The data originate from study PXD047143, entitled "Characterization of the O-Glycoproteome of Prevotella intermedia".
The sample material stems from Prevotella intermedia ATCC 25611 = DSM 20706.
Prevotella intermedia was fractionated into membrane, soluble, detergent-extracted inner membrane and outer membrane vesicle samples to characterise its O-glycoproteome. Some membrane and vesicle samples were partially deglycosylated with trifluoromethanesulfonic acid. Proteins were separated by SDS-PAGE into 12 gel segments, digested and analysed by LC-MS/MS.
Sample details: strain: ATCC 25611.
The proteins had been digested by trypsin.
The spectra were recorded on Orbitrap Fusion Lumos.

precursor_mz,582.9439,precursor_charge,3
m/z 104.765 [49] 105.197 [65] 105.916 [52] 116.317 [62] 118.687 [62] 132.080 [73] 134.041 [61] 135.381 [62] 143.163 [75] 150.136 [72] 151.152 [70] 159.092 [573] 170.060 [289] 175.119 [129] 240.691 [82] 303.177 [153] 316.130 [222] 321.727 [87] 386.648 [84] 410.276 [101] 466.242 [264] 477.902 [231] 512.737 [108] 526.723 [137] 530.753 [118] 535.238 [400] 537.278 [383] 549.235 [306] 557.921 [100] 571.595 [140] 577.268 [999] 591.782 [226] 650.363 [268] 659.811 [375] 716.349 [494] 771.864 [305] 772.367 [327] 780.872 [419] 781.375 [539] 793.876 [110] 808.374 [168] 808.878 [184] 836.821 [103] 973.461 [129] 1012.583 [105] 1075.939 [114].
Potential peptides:
- WEIYIPQELAYGAR and a calcium ion in place of two protons (+37.947 Da), position not fixed by the fragments (90%)
Measured neutral mass: 1745.810 Da
Peak assignments:
m/z 104.765 [49] [?] 105.197 [65] [?] 105.916 [52] [?] 116.317 [62] [?] 118.687 [62] [?] 132.080 [73] [?] 134.041 [61] [?] 135.381 [62] [?] 143.163 [75] [?] 150.136 [72] [?] 151.152 [70] [?] 159.092 [573] [W immonium] 170.060 [289] [?] 175.119 [129] [y1] 240.691 [82] [?] 303.177 [153] [y3] 316.130 [222] [b2] 321.727 [87] [?] 386.648 [84] [?] 410.276 [101] [?] 466.242 [264] [y4] 477.902 [231] [y12^3+] 512.737 [108] [?] 526.723 [137] [?] 530.753 [118] [?] 535.238 [400] [?] 537.278 [383] [y5] 549.235 [306] [?] 557.921 [100] [?] 571.595 [140] [?] 577.268 [999] [p-17^3+] 591.782 [226] [?] 650.363 [268] [y6] 659.811 [375] [y11^2+] 716.349 [494] [y12^2+] 771.864 [305] [y13-18^2+] 772.367 [327] [y13-17^2+] 780.872 [419] [y13^2+] 781.375 [539] [y13^2+ M+1] 793.876 [110] [?] 808.374 [168] [?] 808.878 [184] [?] 836.821 [103] [?] 973.461 [129] [?] 1012.583 [105] [?] 1075.939 [114] [?].